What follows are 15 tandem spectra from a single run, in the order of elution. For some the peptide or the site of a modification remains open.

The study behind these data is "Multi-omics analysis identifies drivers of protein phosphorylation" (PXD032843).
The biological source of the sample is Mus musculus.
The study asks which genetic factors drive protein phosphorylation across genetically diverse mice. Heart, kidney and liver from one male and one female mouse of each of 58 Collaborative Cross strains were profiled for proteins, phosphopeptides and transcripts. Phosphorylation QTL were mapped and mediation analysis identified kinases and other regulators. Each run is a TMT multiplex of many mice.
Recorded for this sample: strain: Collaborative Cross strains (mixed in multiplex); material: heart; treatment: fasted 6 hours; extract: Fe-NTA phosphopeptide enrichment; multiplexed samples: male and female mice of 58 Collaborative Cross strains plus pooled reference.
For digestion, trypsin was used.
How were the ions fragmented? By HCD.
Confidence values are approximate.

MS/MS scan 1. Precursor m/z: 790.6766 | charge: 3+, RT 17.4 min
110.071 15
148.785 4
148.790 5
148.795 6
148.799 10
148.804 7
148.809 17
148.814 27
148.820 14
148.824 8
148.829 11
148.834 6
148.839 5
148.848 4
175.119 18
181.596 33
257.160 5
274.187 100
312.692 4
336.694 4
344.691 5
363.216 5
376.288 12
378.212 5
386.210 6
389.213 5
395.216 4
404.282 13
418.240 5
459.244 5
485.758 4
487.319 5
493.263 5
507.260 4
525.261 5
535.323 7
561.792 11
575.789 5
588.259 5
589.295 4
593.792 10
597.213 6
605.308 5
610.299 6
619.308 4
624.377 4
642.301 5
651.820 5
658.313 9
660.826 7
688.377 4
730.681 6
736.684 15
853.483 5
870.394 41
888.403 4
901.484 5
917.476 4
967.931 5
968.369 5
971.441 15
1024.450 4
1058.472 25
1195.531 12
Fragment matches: y1 (175.119) | y2 (274.187) | y3 (389.213) | y5 (589.295) | y8 (968.369) | b1 (404.282) | b3 (688.377) | b3++ (344.691) | b4++ (395.216) | b5 (917.476) | b5++ (459.244) | y2-NH3 (257.160) | y6-H3PO4 (658.313) | y8-H3PO4 (870.394) | y9-H3PO4 (971.441) | y10-H3PO4 (1058.472) | y11-H3PO4 (1195.531) | b2-CH4SO (487.319) | b3-CH4SO (624.377) | b4-H2O++ (386.210) | b5-CH4SO (853.483) | b8-H2O++ (642.301) | a1 (376.288) | H immonium (110.071)
Putative IDs:
- [TMTpro]-VM[Oxidation]HTQC[Carbamidomethyl]HSTPDS[Phospho]AEDVR | 0.95
Chemical formula: C86[13C]7H150N27[15N]2O37PS2 | Backbone bonds with an ion: 9 of 16 | Protein: Alpha-2-HS-glycoprotein (Ahsg, P29699) | Protein positions: 127-143 | Residues whose order the peaks leave open: M2-H3, C6-T9, P10-S12, A13-E14

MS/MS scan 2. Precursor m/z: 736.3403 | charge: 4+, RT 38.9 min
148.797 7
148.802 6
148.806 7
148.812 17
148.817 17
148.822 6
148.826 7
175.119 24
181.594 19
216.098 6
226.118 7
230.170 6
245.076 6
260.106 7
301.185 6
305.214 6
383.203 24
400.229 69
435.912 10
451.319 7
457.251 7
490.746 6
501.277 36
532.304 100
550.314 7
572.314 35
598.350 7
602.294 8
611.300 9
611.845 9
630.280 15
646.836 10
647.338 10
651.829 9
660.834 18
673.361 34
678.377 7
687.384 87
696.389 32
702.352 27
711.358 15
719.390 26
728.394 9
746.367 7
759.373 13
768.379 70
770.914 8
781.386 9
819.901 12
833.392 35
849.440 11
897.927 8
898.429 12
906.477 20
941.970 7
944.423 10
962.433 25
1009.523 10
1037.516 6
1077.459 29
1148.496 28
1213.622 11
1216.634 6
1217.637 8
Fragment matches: y1 (175.119) | y3 (400.229) | y4 (501.277) | y5 (572.314) | y6 (673.361) | y7 (833.392) | y8 (962.433) | y9 (1077.459) | y10 (1148.496) | b3 (630.280) | b6++ (490.746) | b9++ (611.300) | b10++ (660.834) | b11++ (711.358) | b12++ (768.379) | b14++ (897.927) | y3-NH3 (383.203) | y8-H2O (944.423) | b3-H3PO4 (532.304) | b10-H3PO4++ (611.845) | b10-H2O++ (651.829) | b11-H2O++ (702.352) | b12-H3PO4++ (719.390) | b12-H2O++ (759.373) | b16-H3PO4++ (941.970) | int(TN) (216.098) | int(PQ) (226.118) | int(DE) (245.076) | int(MQ) (260.106) | intact tag (305.214) | b14++ 13C (898.429)
Putative IDs:
- [TMTpro]-SGT[Phospho]PPRPGSVTNMQADEC[Carbamidomethyl]TATPQR | 0.60
- [TMTpro]-S[Phospho]GTPPRPGSVTNMQADEC[Carbamidomethyl]TATPQR | 0.40
Too few site-determining ions to place the modification firmly.
Protein: Serine/arginine repetitive matrix protein 2 (Srrm2, Q8BTI8) | Protein positions: 821-844

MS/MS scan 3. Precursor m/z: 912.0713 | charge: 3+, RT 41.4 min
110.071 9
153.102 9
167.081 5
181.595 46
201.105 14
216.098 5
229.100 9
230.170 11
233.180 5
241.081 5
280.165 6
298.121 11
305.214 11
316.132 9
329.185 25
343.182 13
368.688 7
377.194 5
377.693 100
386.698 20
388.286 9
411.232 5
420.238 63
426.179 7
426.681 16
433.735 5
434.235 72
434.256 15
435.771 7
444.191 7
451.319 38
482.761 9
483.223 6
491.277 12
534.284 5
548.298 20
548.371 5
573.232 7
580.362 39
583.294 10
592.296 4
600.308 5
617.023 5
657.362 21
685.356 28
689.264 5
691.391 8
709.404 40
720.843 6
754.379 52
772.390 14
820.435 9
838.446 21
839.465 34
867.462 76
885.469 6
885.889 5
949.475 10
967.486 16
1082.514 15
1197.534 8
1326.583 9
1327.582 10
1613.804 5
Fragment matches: y1 (451.319) | y2 (580.362) | y3 (709.404) | y4 (838.446) | y5 (967.486) | y6 (1082.514) | y7 (1197.534) | y8 (1326.583) | b1 (434.256) | b2 (491.277) | b3 (548.298) | b4 (685.356) | b4++ (343.182) | b5++ (426.681) | b6++ (483.223) | y3-H2O (691.391) | y4-H2O (820.435) | y5-H2O (949.475) | b5-H3PO4 (754.379) | b5-H3PO4++ (377.693) | b6-H3PO4 (867.462) | b6-H3PO4++ (434.235) | b7-H3PO4++ (482.761) | a4 (657.362) | int(PM-CO) (201.105) | int(SQ) (216.098) | int(PM) (229.100) | int(PMS-H2O) (298.121) | int(PMS) (316.132) | int(PMSQ) (444.191) | int(PMSQE) (573.232) | H immonium (110.071) | intact tag (305.214) | y8 13C (1327.582)
Putative IDs:
- [TMTpro]-EGGHS[Phospho]LPMSQEDDEEEEK[TMTpro] | 0.98
Chemical formula: C97[13C]14H175N24[15N]4O47PS | Backbone bonds with an ion: 14 of 17 | Protein: Histidine-rich calcium-binding protein (Hrc, Q9WVE4) | Protein positions: 561-578 | Residues whose order the peaks leave open: P7-Q10

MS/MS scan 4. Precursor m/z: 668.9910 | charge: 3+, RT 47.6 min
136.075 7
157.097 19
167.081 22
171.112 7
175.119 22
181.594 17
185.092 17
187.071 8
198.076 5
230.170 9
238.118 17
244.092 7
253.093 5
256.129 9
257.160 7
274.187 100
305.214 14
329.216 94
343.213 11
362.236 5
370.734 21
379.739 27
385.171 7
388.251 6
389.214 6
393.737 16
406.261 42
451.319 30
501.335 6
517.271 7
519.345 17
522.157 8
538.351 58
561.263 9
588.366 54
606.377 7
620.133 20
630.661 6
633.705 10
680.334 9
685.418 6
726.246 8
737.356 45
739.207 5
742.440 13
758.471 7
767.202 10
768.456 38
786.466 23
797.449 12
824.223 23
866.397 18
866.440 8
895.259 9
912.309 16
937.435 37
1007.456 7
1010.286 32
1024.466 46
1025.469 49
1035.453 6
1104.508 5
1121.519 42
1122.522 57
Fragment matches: y1 (175.119) | y2 (274.187) | y3 (389.214) | y4 (517.271) | y5 (680.334) | y6 (737.356) | y7 (866.397) | y8 (937.435) | y9 (1024.466) | y10 (1121.519) | y10++ (561.263) | b1 (406.261) | b2 (519.345) | y2-NH3 (257.160) | b2-H2O (501.335) | b3-H3PO4 (588.366) | b4-H3PO4 (685.418) | b5-H3PO4 (786.466) | b5-H2O (866.440) | int(PS-CO) (157.097) | int(PS-H2O) (167.081) | int(PS) (185.092) | int(EG) (187.071) | int(PSA-H2O) (238.118) | int(QD) (244.092) | int(PSA) (256.129) | int(PSAE) (385.171) | Y immonium (136.075) | intact tag (305.214) | y9 13C (1025.469) | y10 13C (1122.522)
Putative IDs:
- [TMTpro]-TLS[Phospho]PTPSAEGYQDVR | 0.95
- [TMTpro]-TLSPT[Phospho]PSAEGYQDVR | 0.05
Too few site-determining ions to place the modification firmly.
Chemical formula: C77[13C]7H135N20[15N]2O32P | Backbone bonds with an ion: 12 of 14 | Protein: Actin-binding LIM protein 1 (Ablim1, Q8K4G5) | Protein positions: 473-487 | Residues whose order the peaks leave open: S3-T5

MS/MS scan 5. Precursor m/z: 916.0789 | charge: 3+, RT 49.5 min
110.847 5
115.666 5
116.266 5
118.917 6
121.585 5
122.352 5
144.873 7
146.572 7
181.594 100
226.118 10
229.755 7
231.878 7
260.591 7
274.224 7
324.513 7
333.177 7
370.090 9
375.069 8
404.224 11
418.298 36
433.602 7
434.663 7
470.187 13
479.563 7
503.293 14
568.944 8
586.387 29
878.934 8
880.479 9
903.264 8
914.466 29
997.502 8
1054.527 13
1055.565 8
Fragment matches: y3 (404.224) | y4 (503.293) | y8 (914.466) | b1 (418.298) | b3 (586.387) | b7 (1055.565) | y9-H3PO4 (997.502) | y10-H3PO4 (1054.527) | int(PQED) (470.187)
Putative IDs:
- [TMTpro]-LPAPQEDTAS[Phospho]EAGT[Phospho]PQGEVQTR | 0.55
- [TMTpro]-LPAPQEDT[Phospho]ASEAGT[Phospho]PQGEVQTR | 0.35
Too few site-determining ions to place the modification firmly.
Protein: RNA-binding protein Raly (Raly, Q64012) | Protein positions: 261-282

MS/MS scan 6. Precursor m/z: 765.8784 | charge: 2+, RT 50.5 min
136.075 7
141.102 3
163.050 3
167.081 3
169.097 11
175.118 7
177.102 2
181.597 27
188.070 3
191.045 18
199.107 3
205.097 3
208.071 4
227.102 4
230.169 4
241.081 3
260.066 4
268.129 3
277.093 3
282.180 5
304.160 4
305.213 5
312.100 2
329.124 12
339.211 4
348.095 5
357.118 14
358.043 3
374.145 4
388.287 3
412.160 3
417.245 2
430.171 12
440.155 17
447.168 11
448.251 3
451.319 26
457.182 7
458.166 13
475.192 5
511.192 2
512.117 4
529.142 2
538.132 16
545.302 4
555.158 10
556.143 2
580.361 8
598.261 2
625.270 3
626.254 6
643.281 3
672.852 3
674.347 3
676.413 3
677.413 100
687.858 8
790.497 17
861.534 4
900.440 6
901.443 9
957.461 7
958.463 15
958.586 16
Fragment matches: y1 (451.319) | y2 (580.361) | y4 (790.497) | b3 (374.145) | y3-NH3 (676.413) | Y immonium (136.075) | intact tag (305.213)
Putative IDs:
- [Acetyl]-SM[Oxidation]PYGM[Oxidation]PLEK[TMTpro] | 0.70
- [Acetyl]-SM[Oxidation]PYGM[Oxidation]LPEK[TMTpro] | 0.15
The peaks leave doubt about the order of one residue pair.

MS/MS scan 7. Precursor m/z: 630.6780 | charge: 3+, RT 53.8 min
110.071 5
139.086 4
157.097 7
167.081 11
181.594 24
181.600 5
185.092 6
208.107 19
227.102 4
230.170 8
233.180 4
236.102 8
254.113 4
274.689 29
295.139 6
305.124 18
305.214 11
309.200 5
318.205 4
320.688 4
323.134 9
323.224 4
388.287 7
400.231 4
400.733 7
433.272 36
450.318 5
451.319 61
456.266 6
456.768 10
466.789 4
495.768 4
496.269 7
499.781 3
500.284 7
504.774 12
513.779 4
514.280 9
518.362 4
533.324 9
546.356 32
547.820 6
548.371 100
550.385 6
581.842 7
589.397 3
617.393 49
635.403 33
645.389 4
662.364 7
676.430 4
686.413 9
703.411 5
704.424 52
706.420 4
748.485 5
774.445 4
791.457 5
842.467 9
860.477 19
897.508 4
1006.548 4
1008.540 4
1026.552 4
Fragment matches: y1 (451.319) | y2 (548.371) | y2++ (274.689) | y3 (635.403) | y3++ (318.205) | y4 (748.485) | y6++ (466.789) | b1 (433.272) | b2 (546.356) | b3 (617.393) | b4 (704.424) | b5 (791.457) | y3-H2O++ (309.200) | b4-H2O (686.413) | b6-H3PO4 (860.477) | a2 (518.362) | a3 (589.397) | a4 (676.430) | int(PS-CO) (157.097) | int(PS-H2O) (167.081) | int(PS) (185.092) | intact tag (305.214)
Putative IDs:
- [TMTpro]-QIASSS[Phospho]PSLSPK[TMTpro] | 0.98
Chemical formula: C67[13C]14H139N16[15N]4O28P | Backbone bonds with an ion: 10 of 11 | Protein: Protein TANC1 (Tanc1, Q0VGY8) | Protein positions: 436-447 | Residues whose order the peaks leave open: P7-S8

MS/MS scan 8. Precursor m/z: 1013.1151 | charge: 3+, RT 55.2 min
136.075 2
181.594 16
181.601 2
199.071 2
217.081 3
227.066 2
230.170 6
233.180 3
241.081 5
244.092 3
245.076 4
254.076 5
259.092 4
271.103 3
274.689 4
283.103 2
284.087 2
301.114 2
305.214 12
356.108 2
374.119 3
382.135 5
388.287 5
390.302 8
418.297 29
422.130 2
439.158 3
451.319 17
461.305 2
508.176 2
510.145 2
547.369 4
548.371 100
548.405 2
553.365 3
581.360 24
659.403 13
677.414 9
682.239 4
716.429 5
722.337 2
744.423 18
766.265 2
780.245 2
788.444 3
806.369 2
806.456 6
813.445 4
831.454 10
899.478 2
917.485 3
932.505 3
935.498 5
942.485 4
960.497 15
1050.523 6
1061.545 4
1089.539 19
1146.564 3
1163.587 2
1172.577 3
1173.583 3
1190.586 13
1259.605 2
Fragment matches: y1 (451.319) | y2 (548.371) | y2++ (274.689) | y3 (677.414) | y4 (806.456) | y5 (935.498) | y6 (1050.523) | b1 (418.297) | b2 (581.360) | b3 (744.423) | b4 (831.454) | b5 (960.497) | b6 (1089.539) | b7 (1190.586) | y3-H2O (659.403) | y4-H2O (788.444) | y5-H2O (917.485) | b4-H2O (813.445) | b5-H2O (942.485) | b7-H2O (1172.577) | b8-H2O (1259.605) | a1 (390.302) | a2 (553.365) | a3 (716.429) | a5 (932.505) | a6 (1061.545) | int(SE-H2O) (199.071) | int(SE) (217.081) | int(ED-H2O) (227.066) | int(EE-H2O) (241.081) | int(DQ) (244.092) | int(ED) (245.076) | int(EE) (259.092) | int(DQG) (301.114) | int(EDE-H2O) (356.108) | int(EDE) (374.119) | Y immonium (136.075) | intact tag (305.214) | b7-H2O 13C (1173.583)
Putative IDs:
- [TMTpro]-IYYSEETSS[Phospho]DQGNEDEEEPK[TMTpro] | 0.50
- [TMTpro]-IYYSEETS[Phospho]SDQGNEDEEEPK[TMTpro] | 0.45
Too few site-determining ions to place the modification firmly.
Protein: 1-phosphatidylinositol 4,5-bisphosphate phosphodiesterase gamma-1 (Plcg1, Q62077) | Protein positions: 517-536

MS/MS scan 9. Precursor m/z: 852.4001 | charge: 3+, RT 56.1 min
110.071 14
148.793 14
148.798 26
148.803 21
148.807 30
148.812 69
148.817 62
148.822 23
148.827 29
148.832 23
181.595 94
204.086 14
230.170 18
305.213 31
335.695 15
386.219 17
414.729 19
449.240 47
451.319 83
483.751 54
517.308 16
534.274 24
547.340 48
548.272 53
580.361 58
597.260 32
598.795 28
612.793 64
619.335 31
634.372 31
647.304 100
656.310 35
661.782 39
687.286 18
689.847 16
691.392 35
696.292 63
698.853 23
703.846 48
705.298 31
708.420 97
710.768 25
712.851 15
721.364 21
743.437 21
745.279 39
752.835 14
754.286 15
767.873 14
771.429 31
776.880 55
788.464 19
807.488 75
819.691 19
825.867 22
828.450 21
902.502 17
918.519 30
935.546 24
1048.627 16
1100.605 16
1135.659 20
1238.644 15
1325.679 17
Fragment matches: y1 (451.319) | y2 (580.361) | y3 (708.420) | y4 (807.488) | y5 (935.546) | y6 (1048.627) | y7 (1135.659) | b2 (547.340) | b3 (634.372) | b4 (771.429) | b4++ (386.219) | b5 (828.450) | b5++ (414.729) | b9++ (710.768) | b10++ (754.286) | y3-NH3 (691.392) | y5-NH3 (918.519) | b6-H3PO4++ (449.240) | b8-H3PO4++ (597.260) | b9-H3PO4++ (661.782) | b10-H3PO4++ (705.298) | b10-H2O++ (745.279) | b12-H3PO4++ (825.867) | a4 (743.437) | H immonium (110.071) | intact tag (305.213)
Putative IDs:
- [TMTpro]-LESHGS[Phospho]S[Phospho]EESLQVQEK[TMTpro] | 0.99
Chemical formula: C89[13C]14H171N23[15N]4O43P2 | Backbone bonds with an ion: 11 of 15 | Protein: Versican core protein (Vcan, Q62059) | Protein positions: 2580-2595 | Residues whose order the peaks leave open: L1-E2, S6-E9

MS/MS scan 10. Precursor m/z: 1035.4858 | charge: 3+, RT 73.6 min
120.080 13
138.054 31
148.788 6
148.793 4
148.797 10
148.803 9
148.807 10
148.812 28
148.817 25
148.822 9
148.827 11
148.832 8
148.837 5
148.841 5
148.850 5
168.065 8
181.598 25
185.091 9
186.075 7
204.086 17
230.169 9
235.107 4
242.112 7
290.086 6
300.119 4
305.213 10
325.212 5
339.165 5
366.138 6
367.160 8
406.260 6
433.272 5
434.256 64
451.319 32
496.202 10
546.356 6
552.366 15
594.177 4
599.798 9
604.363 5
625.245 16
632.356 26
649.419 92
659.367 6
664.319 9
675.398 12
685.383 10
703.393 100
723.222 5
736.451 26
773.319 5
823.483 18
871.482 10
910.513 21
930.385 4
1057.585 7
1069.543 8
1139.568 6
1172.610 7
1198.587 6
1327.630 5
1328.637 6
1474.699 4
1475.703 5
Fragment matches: y1 (451.319) | y2 (552.366) | y3 (649.419) | y3++ (325.212) | y4 (736.451) | y5 (823.483) | y6 (910.513) | y7 (1057.585) | y8 (1172.610) | b1 (434.256) | b3 (632.356) | b4 (703.393) | b6 (871.482) | b4-H2O (685.383) | b8-H3PO4 (1069.543) | b9-H3PO4 (1198.587) | b10-H3PO4 (1327.630) | b11-H3PO4 (1474.699) | a1 (406.260) | a3 (604.363) | a4 (675.398) | int(SP) (185.091) | int(FS) (235.107) | int(PAS[Phospho]EE) (594.177) | int(PAS[Phospho]EEE) (723.222) | F immonium (120.080) | intact tag (305.213) | b10-H3PO4 13C (1328.637) | b11-H3PO4 13C (1475.703)
Putative IDs:
- [TMTpro]-EPTAPAS[Phospho]EEEFGTTTDFSSSPTK[TMTpro] | 0.99
Chemical formula: C119[13C]14H205N26[15N]4O52P | Backbone bonds with an ion: 12 of 22 | Protein: ABI family member 3 binding protein (Abi3bp, A0A338P6S8) | Protein positions: 1328-1350 | Residues whose order the peaks leave open: P2-T3, P5-A6, S7-T15

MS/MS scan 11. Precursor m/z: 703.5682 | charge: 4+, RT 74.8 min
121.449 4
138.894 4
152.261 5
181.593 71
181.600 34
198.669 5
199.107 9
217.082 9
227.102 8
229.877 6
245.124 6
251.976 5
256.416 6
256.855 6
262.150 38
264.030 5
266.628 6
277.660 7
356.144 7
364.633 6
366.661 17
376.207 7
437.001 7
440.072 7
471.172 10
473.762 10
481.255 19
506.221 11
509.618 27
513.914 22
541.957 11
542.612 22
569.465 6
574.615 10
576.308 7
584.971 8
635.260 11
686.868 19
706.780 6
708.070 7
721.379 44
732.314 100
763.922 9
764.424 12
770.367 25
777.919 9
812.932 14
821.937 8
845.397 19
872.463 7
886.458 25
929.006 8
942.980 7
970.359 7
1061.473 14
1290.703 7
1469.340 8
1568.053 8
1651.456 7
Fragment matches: y2 (262.150) | y4 (506.221) | y5 (635.260) | y6 (732.314) | y6++ (366.661) | y7 (845.397) | y9 (1061.473) | y2-NH3 (245.124) | b5-H3PO4++ (473.762) | b9-H3PO4++ (686.868) | b10-H3PO4++ (770.367) | int(PEE) (356.144) | int(PEED) (471.172)
Putative IDs:
- [TMTpro]-RMS[Phospho]REPTLDS[Phospho]ISELPEEDSR | 0.80
- [TMTpro]-RMSREPT[Phospho]LDS[Phospho]ISELPEEDSR | 0.05
Too few site-determining ions to place the modification firmly.
Protein: Obscurin (Obscn, A2AAJ9) | Protein positions: 5697-5716

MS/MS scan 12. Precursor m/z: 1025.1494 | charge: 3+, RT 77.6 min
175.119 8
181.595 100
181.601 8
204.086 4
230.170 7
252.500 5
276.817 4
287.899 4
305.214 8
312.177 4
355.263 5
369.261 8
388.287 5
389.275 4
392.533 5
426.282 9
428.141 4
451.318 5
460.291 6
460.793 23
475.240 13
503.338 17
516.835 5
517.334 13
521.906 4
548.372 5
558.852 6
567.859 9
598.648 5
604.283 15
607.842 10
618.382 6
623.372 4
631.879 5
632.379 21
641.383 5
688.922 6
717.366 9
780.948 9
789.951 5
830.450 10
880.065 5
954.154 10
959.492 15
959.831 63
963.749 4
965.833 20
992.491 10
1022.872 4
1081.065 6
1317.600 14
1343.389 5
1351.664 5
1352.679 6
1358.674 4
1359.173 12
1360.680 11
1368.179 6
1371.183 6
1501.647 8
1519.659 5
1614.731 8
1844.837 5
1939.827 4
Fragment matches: y1 (175.119) | y2 (312.177) | y3 (475.240) | y4 (604.283) | y5 (717.366) | y6 (830.450) | y7 (959.492) | y10 (1317.600) | b1++ (369.261) | b2++ (426.282) | y12-H3PO4 (1501.647) | y13-H3PO4 (1614.731) | y15-H3PO4 (1844.837) | b3-H3PO4++ (460.793) | b4-H3PO4++ (517.334) | b5-H3PO4++ (567.859) | b5-H2O++ (607.842) | b6-H3PO4++ (632.379) | b7-H3PO4++ (688.922) | prec-H3PO4+++ (992.491) | intact tag (305.214)
Putative IDs:
- [TMTpro]-K[TMTpro]NS[Phospho]ITEIS[Phospho]DNEDELLEYHR | 0.99
Chemical formula: C113[13C]14H205N29[15N]4O50P2 | Backbone bonds with an ion: 10 of 18 | Protein: Pleckstrin homology-like domain family B member 1 (Phldb1, Q6PDH0) | Protein positions: 578-596 | Residues whose order the peaks leave open: S3-D9, N10-D12

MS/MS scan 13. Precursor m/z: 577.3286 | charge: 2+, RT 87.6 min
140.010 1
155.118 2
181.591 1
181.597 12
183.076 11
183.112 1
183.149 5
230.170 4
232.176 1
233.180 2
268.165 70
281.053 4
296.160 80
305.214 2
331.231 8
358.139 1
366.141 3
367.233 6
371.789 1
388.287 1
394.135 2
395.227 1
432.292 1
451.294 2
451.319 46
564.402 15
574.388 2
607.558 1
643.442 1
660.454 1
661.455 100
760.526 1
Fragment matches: y1 (451.319) | y2 (564.402) | y3 (661.455) | y4 (760.526) | b2 (281.053) | b3 (394.135) | y3-H2O (643.442) | b2-H3PO4 (183.076) | b3-H3PO4 (296.160) | b4-H3PO4 (395.227) | a3 (366.141) | intact tag (305.214)
Putative IDs:
- [Acetyl]-AS[Phospho]LVPLK[TMTpro] | 0.99
Chemical formula: C44[13C]7H90N9[15N]2O16P | Backbone bonds with an ion: 5 of 6 | Protein: ATP synthase F(0) complex subunit f, mitochondrial (Atp5mf, P56135) | Protein positions: 2-8 | Residues whose order the peaks leave open: A1-S2

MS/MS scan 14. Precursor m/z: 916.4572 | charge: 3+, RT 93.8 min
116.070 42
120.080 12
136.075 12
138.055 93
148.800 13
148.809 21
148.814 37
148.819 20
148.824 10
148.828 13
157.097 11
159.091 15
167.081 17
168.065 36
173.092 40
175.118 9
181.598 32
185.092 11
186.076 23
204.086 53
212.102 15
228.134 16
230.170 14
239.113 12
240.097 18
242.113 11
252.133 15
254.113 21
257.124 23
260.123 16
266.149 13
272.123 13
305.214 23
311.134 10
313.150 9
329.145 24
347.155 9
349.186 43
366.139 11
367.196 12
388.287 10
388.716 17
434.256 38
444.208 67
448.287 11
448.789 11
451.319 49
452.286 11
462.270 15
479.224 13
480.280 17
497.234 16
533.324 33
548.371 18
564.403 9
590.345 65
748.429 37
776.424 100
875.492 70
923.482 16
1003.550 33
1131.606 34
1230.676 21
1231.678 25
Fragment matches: y1 (116.070) | y2 (173.092) | y3 (260.123) | y4 (347.155) | y5 (444.208) | y10 (923.482) | b1 (434.256) | b2 (533.324) | b3 (590.345) | b4 (776.424) | b5 (875.492) | b6 (1003.550) | b7 (1131.606) | b8 (1230.676) | y3-H2O (242.113) | y4-H2O (329.145) | a4 (748.429) | int(VG) (157.097) | int(PS-H2O) (167.081) | int(PS) (185.092) | int(PN) (212.102) | int(VQ) (228.134) | int(PSS-H2O) (254.113) | int(QQ) (257.124) | int(PPA) (266.149) | int(PSS) (272.123) | int(PNT) (313.150) | int(PPAT) (367.196) | int(PPATL) (480.280) | W immonium (159.091) | intact tag (305.214) | b8 13C (1231.678)
Putative IDs:
- [TMTpro]-EVGWVQQVPNTTT[Phospho]PPATLPSSGP | 0.60
- [TMTpro]-EVGWVQQVPNT[Phospho]TTPPATLPSSGP | 0.20
- [TMTpro]-EVGWVQQVPNTT[Phospho]TPPATLPSSGP | 0.15
Too few site-determining ions to place the modification firmly.
Protein: Cytoglobin (Cygb, Q9CX80) | Protein positions: 168-190

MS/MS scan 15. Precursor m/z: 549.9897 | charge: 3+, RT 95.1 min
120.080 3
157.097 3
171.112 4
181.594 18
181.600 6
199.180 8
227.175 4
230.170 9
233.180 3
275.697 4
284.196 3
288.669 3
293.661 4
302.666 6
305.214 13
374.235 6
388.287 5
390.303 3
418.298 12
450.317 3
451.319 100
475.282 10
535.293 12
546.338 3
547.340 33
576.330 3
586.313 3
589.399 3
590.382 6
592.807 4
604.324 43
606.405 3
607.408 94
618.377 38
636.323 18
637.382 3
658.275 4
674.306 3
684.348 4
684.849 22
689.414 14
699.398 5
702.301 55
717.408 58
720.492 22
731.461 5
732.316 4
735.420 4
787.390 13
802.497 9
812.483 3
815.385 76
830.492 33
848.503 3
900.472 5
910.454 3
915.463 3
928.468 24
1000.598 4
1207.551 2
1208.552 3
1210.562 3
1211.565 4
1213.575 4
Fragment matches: y1 (451.319) | y2++ (275.697) | y3 (607.408) | y4 (720.492) | b3 (702.301) | b4 (815.385) | b5 (928.468) | y3-H2O (589.399) | y3-NH3 (590.382) | b2-H3PO4 (475.282) | b3-H3PO4 (604.324) | b4-H3PO4 (717.408) | b5-H3PO4 (830.492) | b5-H2O (910.454) | b7-H3PO4 (1000.598) | a3 (674.306) | a4 (787.390) | a5 (900.472) | int(GV) (157.097) | int(LG) (171.112) | int(LL-CO) (199.180) | int(LL) (227.175) | int(LLG) (284.196) | intact tag (305.214)
Putative IDs:
- [TMTpro]-S[Phospho]TELLLGVK[TMTpro] | 0.65
- [TMTpro]-ST[Phospho]ELLLGVK[TMTpro] | 0.35
Too few site-determining ions to place the modification firmly.
Protein: Rapamycin-insensitive companion of mTOR (Rictor, Q6QI06) | Protein positions: 1591-1599